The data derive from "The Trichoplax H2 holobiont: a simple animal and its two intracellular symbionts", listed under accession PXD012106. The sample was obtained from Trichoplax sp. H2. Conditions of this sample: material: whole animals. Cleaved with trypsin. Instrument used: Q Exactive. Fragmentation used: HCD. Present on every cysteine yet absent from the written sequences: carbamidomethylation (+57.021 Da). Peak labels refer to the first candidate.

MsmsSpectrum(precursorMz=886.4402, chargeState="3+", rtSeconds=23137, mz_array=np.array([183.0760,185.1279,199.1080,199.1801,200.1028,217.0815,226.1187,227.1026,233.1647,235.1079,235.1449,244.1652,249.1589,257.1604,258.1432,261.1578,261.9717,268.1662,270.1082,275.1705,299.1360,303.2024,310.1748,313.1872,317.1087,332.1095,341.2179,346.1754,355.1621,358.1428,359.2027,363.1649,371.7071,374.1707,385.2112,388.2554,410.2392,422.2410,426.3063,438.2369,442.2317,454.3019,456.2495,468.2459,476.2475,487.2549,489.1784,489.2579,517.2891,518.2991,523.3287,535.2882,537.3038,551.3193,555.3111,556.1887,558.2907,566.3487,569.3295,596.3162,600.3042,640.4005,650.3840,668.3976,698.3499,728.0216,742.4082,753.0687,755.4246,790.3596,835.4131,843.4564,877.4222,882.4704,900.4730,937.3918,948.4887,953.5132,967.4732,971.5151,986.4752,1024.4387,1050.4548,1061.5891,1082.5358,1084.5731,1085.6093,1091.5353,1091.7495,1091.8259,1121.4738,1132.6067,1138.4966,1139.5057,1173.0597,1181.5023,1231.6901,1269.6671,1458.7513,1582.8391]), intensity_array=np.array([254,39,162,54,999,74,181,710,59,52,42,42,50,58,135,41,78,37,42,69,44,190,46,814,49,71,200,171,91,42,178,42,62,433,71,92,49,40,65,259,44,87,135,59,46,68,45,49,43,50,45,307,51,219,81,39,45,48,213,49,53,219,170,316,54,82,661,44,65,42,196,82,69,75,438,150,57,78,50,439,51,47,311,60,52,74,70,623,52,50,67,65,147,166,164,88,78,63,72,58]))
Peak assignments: {"y3": 303.2024, "y5": 489.2579, "y9": 835.4131, "y10": 948.4887, "y11": 1061.5891, "y12": 1132.6067, "y13": 1269.6671, "y16": 1582.8391, "y22(2+)": 1091.5353, "y23(2+)": 1173.0597, "b2": 200.1028, "b3": 313.1872, "b4": 476.2475, "y12-NH3(2+)": 558.2907, "y22-H2O(2+)": 1082.5358, "b2-NH3": 183.0760, "b15-NH3(2+)": 790.3596, "PNS internal": 299.1360}
Proposed sequence: AQLYPNSGEDEALHALITGSTADGVK [probable]
Mods: none; Error: +0.3 ppm; Matched intensity: 28%; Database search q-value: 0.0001; Source protein: Branchpoint-bridging protein (TRIADDRAFT_8175, B3SA18); Precursor neutral mass: 2656.299 Da